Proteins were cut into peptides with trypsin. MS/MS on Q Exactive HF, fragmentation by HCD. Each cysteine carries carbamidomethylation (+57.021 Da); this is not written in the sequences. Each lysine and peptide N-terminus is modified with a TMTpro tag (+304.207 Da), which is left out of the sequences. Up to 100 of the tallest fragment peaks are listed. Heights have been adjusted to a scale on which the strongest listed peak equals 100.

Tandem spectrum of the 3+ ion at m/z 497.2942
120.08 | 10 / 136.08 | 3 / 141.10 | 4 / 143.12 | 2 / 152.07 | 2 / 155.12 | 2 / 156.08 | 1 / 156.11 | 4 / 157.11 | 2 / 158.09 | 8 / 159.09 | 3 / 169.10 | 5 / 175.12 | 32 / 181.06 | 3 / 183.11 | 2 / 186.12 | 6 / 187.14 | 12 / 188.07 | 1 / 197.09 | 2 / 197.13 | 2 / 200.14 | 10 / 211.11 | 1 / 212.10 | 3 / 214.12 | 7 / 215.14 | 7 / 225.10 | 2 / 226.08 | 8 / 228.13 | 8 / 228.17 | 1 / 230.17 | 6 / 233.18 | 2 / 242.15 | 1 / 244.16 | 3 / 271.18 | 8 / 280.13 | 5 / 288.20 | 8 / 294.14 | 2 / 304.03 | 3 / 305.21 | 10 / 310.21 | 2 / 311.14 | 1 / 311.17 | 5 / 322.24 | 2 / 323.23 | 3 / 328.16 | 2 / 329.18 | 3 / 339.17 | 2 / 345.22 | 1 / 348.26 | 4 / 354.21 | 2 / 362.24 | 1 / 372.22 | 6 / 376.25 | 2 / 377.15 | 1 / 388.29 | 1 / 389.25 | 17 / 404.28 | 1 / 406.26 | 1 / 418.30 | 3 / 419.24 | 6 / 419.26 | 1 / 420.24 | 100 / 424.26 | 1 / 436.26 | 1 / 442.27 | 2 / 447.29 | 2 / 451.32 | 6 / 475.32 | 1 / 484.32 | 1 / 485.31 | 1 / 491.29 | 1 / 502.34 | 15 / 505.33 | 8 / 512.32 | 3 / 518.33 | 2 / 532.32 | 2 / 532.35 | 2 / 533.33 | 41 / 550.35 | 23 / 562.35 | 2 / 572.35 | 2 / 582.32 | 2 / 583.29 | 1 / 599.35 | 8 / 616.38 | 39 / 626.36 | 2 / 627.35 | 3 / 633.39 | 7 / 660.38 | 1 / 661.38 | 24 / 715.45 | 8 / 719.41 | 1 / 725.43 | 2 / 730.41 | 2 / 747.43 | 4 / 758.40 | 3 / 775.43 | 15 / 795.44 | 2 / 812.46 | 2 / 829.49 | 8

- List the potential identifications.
  DLQNVNITLR (prob. 99%)

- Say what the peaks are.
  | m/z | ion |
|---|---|
| 175.12 | y1+ |
| 288.20 | y2+ |
| 389.25 | y3+ |
| 502.34 | y4+ |
| 616.38 | y5+ |
| 715.45 | y6+ |
| 829.49 | y7+ |
| 420.24 | b1+ |
| 533.33 | b2+ |
| 661.38 | b3+ |
| 775.43 | b4+ |
| 157.11 | y1-H2O+ |
| 158.09 | y1-NH3+ |
| 271.18 | y2-NH3+ |
| 372.22 | y3-NH3+ |
| 186.12 | y3-H2O++ |
| 484.32 | y4-H2O+ |
| 485.31 | y4-NH3+ |
| 599.35 | y5-NH3+ |
| 812.46 | y7-NH3+ |
| 758.40 | b4-NH3+ |
| 505.33 | a2+ |
| 633.39 | a3+ |
| 747.43 | a4+ |
| 491.29 | precursor-H2O+++ |
| 187.14 | internal IT-CO |
| 197.13 | internal IT-H2O |
| 200.14 | internal NI-CO |
| 214.12 | internal NV |
| 215.14 | internal IT |
| 228.13 | internal NI |
| 242.15 | internal LQ |
| 311.17 | internal NIT-H2O |
| 328.16 | internal NVN |
| 329.18 | internal NIT |
| 305.21 | whole tag |